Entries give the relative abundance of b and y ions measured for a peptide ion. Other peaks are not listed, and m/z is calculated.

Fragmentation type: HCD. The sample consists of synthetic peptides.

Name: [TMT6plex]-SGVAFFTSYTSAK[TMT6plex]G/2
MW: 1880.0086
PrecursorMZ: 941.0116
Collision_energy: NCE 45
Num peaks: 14
317.2022 37 b1
374.2237 91 b2
433.2972 23 y2
473.2921 100 b3
504.3343 16 y3
544.3292 85 b4
591.3663 14 y4
691.3976 40 b5
692.4140 15 y5
838.4661 13 b6
855.4774 4 y6
939.5137 6 b7
942.5094 4 y7
1026.5458 3 b8

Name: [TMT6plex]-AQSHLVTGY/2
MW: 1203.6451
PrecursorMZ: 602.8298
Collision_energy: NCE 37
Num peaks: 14
182.0812 9 y1
239.1026 5 y2
301.2073 2 b1
327.1821 100 b4(2+)
340.1503 3 y3
383.7241 34 b5(2+)
429.2659 10 b2
433.2583 5 b6(2+)
483.7821 1 b7(2+)
512.2928 2 b8(2+)
516.2979 37 b3
653.3568 60 b4
766.4409 14 b5
865.5093 4 b6

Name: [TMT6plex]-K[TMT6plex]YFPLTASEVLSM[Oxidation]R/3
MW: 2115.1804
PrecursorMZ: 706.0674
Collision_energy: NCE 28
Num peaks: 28
175.1190 6 y1
294.2177 6 b1(2+)
322.1544 1 y2
375.7494 17 b2(2+)
409.1864 5 y3
449.2836 100 b3(2+)
497.8099 7 b4(2+)
522.2704 6 y4
554.3520 39 b5(2+)
587.4281 2 b1
604.8758 29 b6(2+)
610.3212 5 y11(2+)
621.3389 7 y5
640.3943 19 b7(2+)
683.9104 12 b8(2+)
748.4317 27 b9(2+)
750.3815 3 y6
750.4915 2 b2
797.9659 15 b10(2+)
837.4135 8 y7
854.5079 7 b11(2+)
897.5599 8 b3
898.0239 3 b12(2+)
908.4506 5 y8
971.5416 2 b13(2+)
1009.4983 6 y9
1107.6967 2 b5
1219.6351 9 y11

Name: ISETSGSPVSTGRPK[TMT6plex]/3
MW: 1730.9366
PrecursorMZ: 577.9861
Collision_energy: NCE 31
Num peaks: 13
201.1234 18 b2
376.2757 12 y1
431.2137 3 b4
437.7690 9 y6(2+)
473.3285 6 y2
535.8296 68 y8(2+)
607.8564 74 y10(2+)
651.3724 88 y11(2+)
701.8962 100 y12(2+)
766.4175 59 y13(2+)
809.9335 79 y14(2+)
874.5308 6 y6
1070.6520 6 y8

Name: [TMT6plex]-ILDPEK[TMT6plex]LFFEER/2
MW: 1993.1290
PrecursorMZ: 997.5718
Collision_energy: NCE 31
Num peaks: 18
175.1190 7 y1
304.1616 11 y2
343.2543 12 b1
456.3383 7 b2
571.3653 71 b3
599.3451 2 y7(2+)
712.3928 100 y9(2+)
727.3409 2 y5
769.9062 2 y10(2+)
797.4606 4 b5
826.4483 2 y11(2+)
910.5159 5 b11(2+)
1197.6830 2 y7
1423.7783 61 y9
1538.8052 5 y10
1651.8893 3 y11
1690.9821 4 b10
1820.0247 2 b11

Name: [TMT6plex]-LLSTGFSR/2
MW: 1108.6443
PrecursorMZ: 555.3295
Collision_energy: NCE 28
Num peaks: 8
175.1190 75 y1
343.2543 100 b1
456.3383 25 b2
654.3206 25 y6
701.4395 25 b5
767.4046 50 y7
848.5079 50 b6
935.5400 25 b7

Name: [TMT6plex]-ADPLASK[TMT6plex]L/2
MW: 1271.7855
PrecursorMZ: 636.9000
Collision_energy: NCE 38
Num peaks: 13
301.2073 12 b1
416.2343 100 b2
489.3598 6 y2
513.2870 3 b3
571.3527 6 b7(2+)
576.3918 12 y3
626.3711 7 b4
647.4290 12 y4
697.4082 6 b5
760.5130 3 y5
784.4402 3 b6
857.5658 57 y6
972.5927 6 y7

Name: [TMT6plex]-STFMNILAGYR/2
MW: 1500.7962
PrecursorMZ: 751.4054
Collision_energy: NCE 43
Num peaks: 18
175.1190 67 y1
317.2022 30 b1
338.1823 6 y2
395.2037 12 y3
418.2499 29 b2
466.2408 11 y4
565.3184 49 b3
579.3250 16 y5
692.4090 7 y6
696.3588 41 b4
806.4519 11 y7
810.4017 100 b5
923.4858 21 b6
937.4924 12 y8
1036.5698 6 b7
1084.5608 9 y9
1185.6085 7 y10
1327.6918 4 b10

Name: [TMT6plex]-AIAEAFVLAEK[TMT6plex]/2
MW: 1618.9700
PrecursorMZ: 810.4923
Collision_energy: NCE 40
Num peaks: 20
301.2073 100 b1
376.2757 55 y1
414.2914 63 b2
485.3285 39 b3
505.3183 29 y2
576.3555 41 y3
614.3711 62 b4
685.4082 63 b5
689.4395 35 y4
788.5079 16 y5
832.4766 51 b6
931.5450 28 b7
935.5764 11 y6
1006.6135 9 y7
1044.6292 12 b8
1115.6663 4 b9
1135.6560 3 y8
1206.6931 6 y9
1244.7089 2 b10
1319.7772 3 y10

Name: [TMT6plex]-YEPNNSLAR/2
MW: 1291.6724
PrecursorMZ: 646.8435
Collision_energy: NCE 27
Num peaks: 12
175.1190 61 y1
246.1561 4 y2
393.2336 30 b1
446.2722 3 y4
522.2761 100 b2
560.3151 4 y5
733.3718 9 b4
771.4108 93 y7
900.4534 27 y8
934.4468 19 b6
1047.5309 16 b7
1118.5680 26 b8

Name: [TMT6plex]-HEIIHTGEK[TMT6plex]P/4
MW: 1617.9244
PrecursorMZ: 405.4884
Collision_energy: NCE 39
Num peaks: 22
116.0706 100 y1
184.1182 22 b1(2+)
248.6395 15 b2(2+)
287.1711 13 b5(3+)
305.1815 13 b3(2+)
320.8537 3 b6(3+)
339.8608 3 b7(3+)
361.7236 4 b4(2+)
367.2291 57 b1
430.2530 13 b5(2+)
449.2532 2 y6(2+)
473.3285 27 y2
480.7769 4 b6(2+)
496.2717 90 b2
509.2876 8 b7(2+)
562.3373 2 y8(2+)
573.8089 4 b8(2+)
602.3711 2 y3
609.3558 89 b3
659.3926 9 y4
722.4398 59 b4
760.4402 6 y5

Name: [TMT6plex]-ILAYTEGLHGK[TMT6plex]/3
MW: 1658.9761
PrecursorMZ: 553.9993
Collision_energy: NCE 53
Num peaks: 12
285.6817 17 y3(2+)
343.2543 73 b1
376.2757 17 y1
433.2972 100 y2
456.3383 79 b2
527.3754 79 b3
570.3561 11 y3
690.4388 18 b4
740.4617 1 y5
791.4865 5 b5
920.5291 3 b6
977.5505 2 b7